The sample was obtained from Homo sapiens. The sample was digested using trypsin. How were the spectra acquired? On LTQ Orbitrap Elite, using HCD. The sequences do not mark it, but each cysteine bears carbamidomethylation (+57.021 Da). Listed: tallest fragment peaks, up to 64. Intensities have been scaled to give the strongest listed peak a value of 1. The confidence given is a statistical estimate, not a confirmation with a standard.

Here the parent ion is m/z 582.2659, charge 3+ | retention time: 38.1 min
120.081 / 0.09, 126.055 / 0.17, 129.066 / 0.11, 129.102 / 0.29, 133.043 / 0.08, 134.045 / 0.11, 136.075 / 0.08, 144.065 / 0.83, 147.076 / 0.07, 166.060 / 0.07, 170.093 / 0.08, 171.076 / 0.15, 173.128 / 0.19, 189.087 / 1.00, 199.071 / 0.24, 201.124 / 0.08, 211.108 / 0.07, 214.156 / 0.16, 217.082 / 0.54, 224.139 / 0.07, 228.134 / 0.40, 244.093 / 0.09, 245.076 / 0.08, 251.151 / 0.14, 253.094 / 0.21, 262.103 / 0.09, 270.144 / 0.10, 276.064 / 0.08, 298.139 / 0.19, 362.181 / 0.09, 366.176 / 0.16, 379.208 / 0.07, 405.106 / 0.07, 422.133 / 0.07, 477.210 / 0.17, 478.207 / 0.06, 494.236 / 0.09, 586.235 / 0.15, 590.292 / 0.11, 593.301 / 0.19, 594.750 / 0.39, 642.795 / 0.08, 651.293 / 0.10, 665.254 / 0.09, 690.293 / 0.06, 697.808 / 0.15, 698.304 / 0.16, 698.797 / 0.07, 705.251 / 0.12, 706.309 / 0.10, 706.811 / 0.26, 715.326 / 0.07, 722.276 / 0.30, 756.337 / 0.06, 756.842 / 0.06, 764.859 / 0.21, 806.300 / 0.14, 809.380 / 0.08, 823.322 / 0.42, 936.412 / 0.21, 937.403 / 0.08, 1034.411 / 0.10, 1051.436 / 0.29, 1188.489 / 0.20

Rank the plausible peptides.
{"DTVQIHDITGKDCQD": 0.99}

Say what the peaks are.
imm C(cam) 133.04, y1 134.05, internal-TV-CO 173.13, a2 189.09, b2-H2O 199.07, internal-TV 201.12, b2 217.08, internal-VQ 228.13, y2-H2O 244.09, y2-NH3 245.08, internal-IH 251.15, internal-HD 253.09, y2 262.10, internal-DC 276.06, b3-H2O 298.14, internal-IHD 366.18, internal-QIH 379.21, y3-NH3 405.11, y3 422.13, internal-QIHD 494.24, y10-NH3 2+ 586.24, y10 2+ 594.75, y11 2+ 651.29, y5 665.25, y6-NH3 705.25, y12-NH3 2+ 706.81, y12 2+ 715.33, y6 722.28, y13-NH3 2+ 756.34, y13-NH3 2+ isotope 756.84, y13 2+ 764.86, y7-NH3 806.30, b7 809.38, y7 823.32, y8 936.41, y9-NH3 1034.41, y9 1051.44, y10 1188.49

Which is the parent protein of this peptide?
Fibrinogen gamma chain (FGG, P02679), residues 167 to 181.

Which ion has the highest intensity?
The peak at m/z 189.087 belongs to a2, i.e. the first 2 residues (DT), charge 1+, minus CO.